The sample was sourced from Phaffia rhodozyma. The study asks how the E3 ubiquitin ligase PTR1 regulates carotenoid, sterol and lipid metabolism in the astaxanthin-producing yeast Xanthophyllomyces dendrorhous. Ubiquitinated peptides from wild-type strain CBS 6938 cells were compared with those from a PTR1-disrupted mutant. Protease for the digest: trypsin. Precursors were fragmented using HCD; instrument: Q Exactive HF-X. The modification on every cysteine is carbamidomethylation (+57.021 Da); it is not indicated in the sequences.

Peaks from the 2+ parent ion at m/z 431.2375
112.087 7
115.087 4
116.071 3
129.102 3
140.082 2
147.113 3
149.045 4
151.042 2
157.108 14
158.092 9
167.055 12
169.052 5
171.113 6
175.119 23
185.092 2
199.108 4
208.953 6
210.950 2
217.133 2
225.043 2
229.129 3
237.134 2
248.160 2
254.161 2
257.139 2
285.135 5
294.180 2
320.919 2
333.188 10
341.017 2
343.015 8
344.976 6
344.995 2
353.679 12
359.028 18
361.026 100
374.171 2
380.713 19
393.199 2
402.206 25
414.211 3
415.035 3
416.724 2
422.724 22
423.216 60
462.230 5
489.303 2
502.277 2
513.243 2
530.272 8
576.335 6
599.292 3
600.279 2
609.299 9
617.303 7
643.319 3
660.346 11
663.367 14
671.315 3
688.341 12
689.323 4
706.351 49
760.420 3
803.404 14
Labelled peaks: [(147.113, "y1"), (248.160, "y2"), (489.303, "y4"), (576.335, "y5"), (663.367, "y6"), (760.420, "y7"), (380.713, "y7²⁺"), (199.108, "b2"), (129.102, "y1-H2O"), (171.113, "a2"), (422.724, "precursor-NH3²⁺")]
Top hit: TPSSLQTK [0.90]
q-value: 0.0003
Probably mixed in: RPFESAR/2 at m/z 431.73, with y1 175.119, b2 254.161, y3 333.188, y4 462.230, b4 530.272, y5 609.299, b5 617.303, b6 688.341, y6 706.351